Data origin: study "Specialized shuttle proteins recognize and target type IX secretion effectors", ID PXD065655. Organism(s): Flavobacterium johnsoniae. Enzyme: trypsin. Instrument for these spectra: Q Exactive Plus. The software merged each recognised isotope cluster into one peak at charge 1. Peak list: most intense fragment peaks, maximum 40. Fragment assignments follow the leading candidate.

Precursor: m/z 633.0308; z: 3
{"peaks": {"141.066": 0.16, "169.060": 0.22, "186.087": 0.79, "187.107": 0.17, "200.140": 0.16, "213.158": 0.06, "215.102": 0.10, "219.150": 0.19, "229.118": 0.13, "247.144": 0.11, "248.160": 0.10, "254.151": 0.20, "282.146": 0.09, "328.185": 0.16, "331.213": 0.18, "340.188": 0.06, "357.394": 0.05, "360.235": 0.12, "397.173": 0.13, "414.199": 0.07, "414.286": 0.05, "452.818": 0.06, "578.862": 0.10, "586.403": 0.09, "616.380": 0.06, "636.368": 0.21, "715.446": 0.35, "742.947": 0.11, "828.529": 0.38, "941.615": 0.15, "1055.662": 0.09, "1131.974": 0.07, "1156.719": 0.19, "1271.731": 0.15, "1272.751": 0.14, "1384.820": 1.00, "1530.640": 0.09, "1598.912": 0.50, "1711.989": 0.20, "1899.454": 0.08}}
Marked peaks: y3 360.235, y5 586.403, y6 715.446, y7 828.529, y8 941.615, y9 1055.662, y10++ 578.862, y11 1271.731, y11++ 636.368, y12 1384.820, y14 1598.912, y15 1711.989, b2 186.087, b4 414.199, b2-NH3 169.060, b3-NH3 282.146, b4-NH3 397.173, internal DV-CO 187.107, internal VL 213.158, internal DV 215.102, internal ID 229.118, internal IDV 328.185
Best match: ANIDVLDTNLLELLGKR
Assignment confidence: near certain
Competing matches: none close
Chemical formula: C83H145N23O27 | Theoretical neutral mass: 1896.0680 Da | Matched intensity: 72% | Bonds covered: 12 of 16 | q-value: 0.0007 | Protein: chorismate mutase (Fjoh_0514, A5FML3) | Protein positions: 278-294 | Organism: Flavobacterium johnsoniae | Precursor neutral mass: 1896.071 Da